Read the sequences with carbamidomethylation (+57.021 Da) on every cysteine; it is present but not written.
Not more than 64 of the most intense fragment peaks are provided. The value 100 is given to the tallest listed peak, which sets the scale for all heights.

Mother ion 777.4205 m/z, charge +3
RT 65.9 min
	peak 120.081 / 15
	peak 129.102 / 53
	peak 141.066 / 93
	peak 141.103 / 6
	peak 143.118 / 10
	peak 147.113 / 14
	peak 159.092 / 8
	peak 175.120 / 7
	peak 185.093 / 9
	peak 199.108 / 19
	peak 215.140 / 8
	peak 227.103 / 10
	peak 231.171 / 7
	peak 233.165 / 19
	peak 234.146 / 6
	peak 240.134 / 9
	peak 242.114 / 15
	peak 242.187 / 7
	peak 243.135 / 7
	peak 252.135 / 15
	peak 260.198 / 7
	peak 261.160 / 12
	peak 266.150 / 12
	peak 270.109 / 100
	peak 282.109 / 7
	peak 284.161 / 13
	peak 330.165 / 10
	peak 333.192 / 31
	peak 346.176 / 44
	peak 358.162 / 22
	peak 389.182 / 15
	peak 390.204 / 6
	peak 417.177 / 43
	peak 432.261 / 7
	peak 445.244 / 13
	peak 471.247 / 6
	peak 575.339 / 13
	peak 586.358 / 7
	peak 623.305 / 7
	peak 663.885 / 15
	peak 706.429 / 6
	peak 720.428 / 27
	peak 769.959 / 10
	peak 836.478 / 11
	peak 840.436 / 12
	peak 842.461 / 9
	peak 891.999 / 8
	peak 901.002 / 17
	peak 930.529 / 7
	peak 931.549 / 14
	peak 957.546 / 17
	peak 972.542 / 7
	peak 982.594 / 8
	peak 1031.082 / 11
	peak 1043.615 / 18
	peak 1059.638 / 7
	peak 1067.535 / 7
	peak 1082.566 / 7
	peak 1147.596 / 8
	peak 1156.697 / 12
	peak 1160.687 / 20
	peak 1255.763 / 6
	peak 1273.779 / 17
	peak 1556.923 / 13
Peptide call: (carb)-PEFLEDPSVLTKDKLKSELV (very high)
Modifications: carbamylation on the N-terminus
Precursor error: -0.9 ppm
Intensity explained: 57%
Bond coverage: 12 of 19
Protein's organism: Homo sapiens
Precursor neutral mass: 2329.240 Da
Order not shown by the fragments: P7-V9, D13-L15, K16-E18, L19-V20
Fragment ions:
	peak 120.081 / 15 F immonium
	peak 129.102 / 53 ?
	peak 141.066 / 93 b1
	peak 141.103 / 6 ?
	peak 143.118 / 10 ?
	peak 147.113 / 14 ?
	peak 159.092 / 8 ?
	peak 175.120 / 7 ?
	peak 185.093 / 9 int PS
	peak 199.108 / 19 ?
	peak 215.140 / 8 int LT
	peak 227.103 / 10 ?
	peak 231.171 / 7 y2
	peak 233.165 / 19 int FL-CO
	peak 234.146 / 6 ?
	peak 240.134 / 9 ?
	peak 242.114 / 15 a2
	peak 242.187 / 7 int KL
	peak 243.135 / 7 int LE
	peak 252.135 / 15 ?
	peak 260.198 / 7 ?
	peak 261.160 / 12 int FL
	peak 266.150 / 12 int PSV-H2O
	peak 270.109 / 100 b2
	peak 282.109 / 7 ?
	peak 284.161 / 13 int PSV
	peak 330.165 / 10 int SEL
	peak 333.192 / 31 ?
	peak 346.176 / 44 ?
	peak 358.162 / 22 int LED
	peak 389.182 / 15 a3
	peak 390.204 / 6 int EFL
	peak 417.177 / 43 b3
	peak 432.261 / 7 ?
	peak 445.244 / 13 ?
	peak 471.247 / 6 ?
	peak 575.339 / 13 y5
	peak 586.358 / 7 ?
	peak 623.305 / 7 ?
	peak 663.885 / 15 ?
	peak 706.429 / 6 ?
	peak 720.428 / 27 ?
	peak 769.959 / 10 y14-H2O^2+
	peak 836.478 / 11 y15^2+
	peak 840.436 / 12 ?
	peak 842.461 / 9 ?
	peak 891.999 / 8 y16-H2O^2+
	peak 901.002 / 17 y16^2+
	peak 930.529 / 7 ?
	peak 931.549 / 14 y8
	peak 957.546 / 17 y17^2+
	peak 972.542 / 7 ?
	peak 982.594 / 8 ?
	peak 1031.082 / 11 y18^2+
	peak 1043.615 / 18 ?
	peak 1059.638 / 7 y9
	peak 1067.535 / 7 ?
	peak 1082.566 / 7 ?
	peak 1147.596 / 8 ?
	peak 1156.697 / 12 ?
	peak 1160.687 / 20 y10
	peak 1255.763 / 6 y11-H2O
	peak 1273.779 / 17 y11
	peak 1556.923 / 13 y14

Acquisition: Sample organism: Homo sapiens. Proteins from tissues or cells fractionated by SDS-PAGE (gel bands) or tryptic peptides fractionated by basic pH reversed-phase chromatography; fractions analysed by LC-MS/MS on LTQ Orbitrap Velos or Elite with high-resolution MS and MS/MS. The peptide ions were fragmented by HCD.